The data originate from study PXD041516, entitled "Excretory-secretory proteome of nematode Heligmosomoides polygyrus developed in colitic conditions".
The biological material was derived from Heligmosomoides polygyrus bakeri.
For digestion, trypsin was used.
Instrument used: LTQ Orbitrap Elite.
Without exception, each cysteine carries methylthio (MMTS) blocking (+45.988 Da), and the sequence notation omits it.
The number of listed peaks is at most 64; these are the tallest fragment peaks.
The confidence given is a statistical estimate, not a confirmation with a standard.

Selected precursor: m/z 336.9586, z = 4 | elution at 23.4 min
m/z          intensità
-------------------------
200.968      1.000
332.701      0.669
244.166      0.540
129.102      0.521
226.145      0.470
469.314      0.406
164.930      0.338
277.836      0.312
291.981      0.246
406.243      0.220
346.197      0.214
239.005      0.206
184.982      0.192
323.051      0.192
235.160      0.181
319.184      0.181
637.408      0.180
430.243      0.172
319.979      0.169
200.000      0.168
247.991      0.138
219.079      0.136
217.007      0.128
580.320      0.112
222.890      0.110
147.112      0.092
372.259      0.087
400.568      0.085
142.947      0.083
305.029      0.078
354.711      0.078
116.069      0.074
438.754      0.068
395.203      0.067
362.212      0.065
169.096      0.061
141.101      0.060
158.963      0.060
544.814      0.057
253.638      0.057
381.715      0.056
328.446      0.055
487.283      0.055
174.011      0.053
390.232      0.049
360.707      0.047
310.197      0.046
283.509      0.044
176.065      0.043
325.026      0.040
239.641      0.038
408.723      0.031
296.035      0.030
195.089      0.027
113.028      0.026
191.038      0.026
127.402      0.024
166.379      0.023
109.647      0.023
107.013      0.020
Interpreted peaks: 129.102: b2 2+ | 141.101: int. PA-CO | 147.112: y1 | 169.096: int. PA | 195.089: int. HG | 235.160: y4 2+ | 244.166: y2 | 253.638: b4-NH3 2+ | 332.701: precursor-NH3 4+ | 346.197: b6-NH3 2+ | 354.711: b6 2+ | 372.259: y3 | 395.203: int. KEH | 406.243: y11 3+ | 430.243: b8-NH3 2+ | 438.754: b8 2+ | 469.314: y4 | 487.283: b9 2+ | 544.814: y10 2+ | 580.320: b5 | 637.408: y6
Possible sequences:
#1 KKEHGKPAPKPK: firm, 99%
Modifications: none | Error: +1.1 ppm | Neutral mass: 1343.805 Da | Residues the ladder does not order: E3-G5, P7-A8